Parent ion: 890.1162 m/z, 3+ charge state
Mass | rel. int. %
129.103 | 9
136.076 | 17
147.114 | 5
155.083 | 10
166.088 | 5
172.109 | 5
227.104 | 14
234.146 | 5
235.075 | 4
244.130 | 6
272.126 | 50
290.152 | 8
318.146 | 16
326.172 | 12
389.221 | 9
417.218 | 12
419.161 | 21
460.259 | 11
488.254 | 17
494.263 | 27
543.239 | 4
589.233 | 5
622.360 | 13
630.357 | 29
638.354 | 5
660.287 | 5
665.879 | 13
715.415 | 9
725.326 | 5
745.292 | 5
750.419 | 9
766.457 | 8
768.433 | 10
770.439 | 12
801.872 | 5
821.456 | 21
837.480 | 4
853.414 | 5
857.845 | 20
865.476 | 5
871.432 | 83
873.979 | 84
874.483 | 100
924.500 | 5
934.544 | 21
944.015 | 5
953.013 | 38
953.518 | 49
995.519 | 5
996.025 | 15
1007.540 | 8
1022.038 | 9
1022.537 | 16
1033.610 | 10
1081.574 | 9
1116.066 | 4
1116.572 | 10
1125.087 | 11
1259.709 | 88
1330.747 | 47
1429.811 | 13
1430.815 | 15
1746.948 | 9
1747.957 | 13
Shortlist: {"[Carbamyl]-GIMSTAC[Carbamidomethyl]GTPGYVAPEVLAQKPYSK": "high, 99%"}
Modified residues: carbamylation on the N-terminus and carbamidomethylation on C7 | Precursor mass error: +8.7 ppm | Explained intensity: 67% | Protein match: Calcium/calmodulin-dependent protein kinase type 1G (CAMK1G, Q96NX5) | Protein positions: 174-198 | Neutral mass: 2667.327 Da
Peak identities: y1-H2O 129.103, Imm-Y 136.076, y1 147.114, PG internal 155.083, PE internal 227.104, y2 234.146, PGY internal 318.146, PEV internal 326.172, KPY internal 389.221, PGYV internal 417.218, PGYVA internal 488.254, y4 494.263, y5 622.360, y11^2+ 630.357, PEVLAQ internal 638.354, y12^2+ 665.879, y13^2+ 715.415, y6 750.419, y7 821.456, y16-NH3^2+ 865.476, y16^2+ 873.979, y16^2+ isotope 874.483, y17^2+ 924.500, y8 934.544, y18-H2O^2+ 944.015, y18^2+ 953.013, y18^2+ isotope 953.518, y9 1033.610, y11 1259.709, y12 1330.747, y13 1429.811, y13 isotope 1430.815, y16 1746.948, y16 isotope 1747.957

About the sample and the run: Source organism: Homo sapiens. These are HCD spectra.